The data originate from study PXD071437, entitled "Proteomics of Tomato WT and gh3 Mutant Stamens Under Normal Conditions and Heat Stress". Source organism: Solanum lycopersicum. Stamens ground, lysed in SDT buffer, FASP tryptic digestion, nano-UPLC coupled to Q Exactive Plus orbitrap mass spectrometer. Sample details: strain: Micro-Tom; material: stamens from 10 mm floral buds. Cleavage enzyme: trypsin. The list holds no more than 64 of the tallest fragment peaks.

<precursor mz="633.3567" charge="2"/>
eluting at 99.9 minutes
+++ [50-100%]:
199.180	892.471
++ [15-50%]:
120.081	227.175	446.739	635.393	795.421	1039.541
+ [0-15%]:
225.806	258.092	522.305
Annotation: y4+ at 522.31 | y5+ +L at 635.39 | y6+ +C[+57.0215] at 795.42 | y7+ +P at 892.47 | y7++ at 446.74 | y8+ +F at 1039.54 | b2+ +LL at 227.18 | a2+ at 199.18 | int(PC[+57.0215]) at 258.09 | imm(F) at 120.08
First choice: LLFPC[+57.0215]LAYLR
ID confidence: 99%
PTMs: carbamidomethylation on C5; Molecular formula: C61H96N14O13S; Precursor mass error: -1.1 ppm; Matched intensity: 98%; Bonds covered: 5 of 9; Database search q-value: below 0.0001; Taxon: Solanum lycopersicum; Observed mass: 1264.699 Da; Residues the ladder does not order: A7-R10